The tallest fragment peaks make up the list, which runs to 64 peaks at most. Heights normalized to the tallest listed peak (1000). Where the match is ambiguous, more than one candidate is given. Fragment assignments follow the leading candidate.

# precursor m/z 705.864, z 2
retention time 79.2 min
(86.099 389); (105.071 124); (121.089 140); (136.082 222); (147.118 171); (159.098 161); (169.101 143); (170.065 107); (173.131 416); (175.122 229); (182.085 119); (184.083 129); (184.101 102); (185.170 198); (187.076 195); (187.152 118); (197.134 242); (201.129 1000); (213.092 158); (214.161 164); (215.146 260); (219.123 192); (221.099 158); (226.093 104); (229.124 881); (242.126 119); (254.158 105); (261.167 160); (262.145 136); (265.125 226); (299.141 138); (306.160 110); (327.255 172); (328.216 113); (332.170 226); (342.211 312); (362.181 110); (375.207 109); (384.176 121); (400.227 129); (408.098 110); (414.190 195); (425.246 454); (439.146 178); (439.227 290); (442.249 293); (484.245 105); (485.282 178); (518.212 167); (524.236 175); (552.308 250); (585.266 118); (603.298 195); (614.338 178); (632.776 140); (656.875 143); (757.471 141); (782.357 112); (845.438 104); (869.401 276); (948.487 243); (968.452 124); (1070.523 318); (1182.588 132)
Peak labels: 201.129 a2, 229.124 b2, 425.246 b4-18, 86.099 immonium L/I, 342.211 b3, 439.227 y3, 869.401 y7, 552.308 y4, 147.118 y1, 1182.588 y10, 968.452 y8, 782.357 y6
Potential peptides:
* DIITVSDDIYEK: confident, 99%
PTMs: none
Chemical formula: C62H99N13O24
Theoretical neutral mass: 1409.6926 Da
Share of listed intensity explained: 34%
Backbone bonds with an ion: 8 of 11
Residues whose order the peaks leave open: D1-I2, Y10-E11

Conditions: The enzyme used for digestion was trypsin. The peptides were measured on Q Exactive.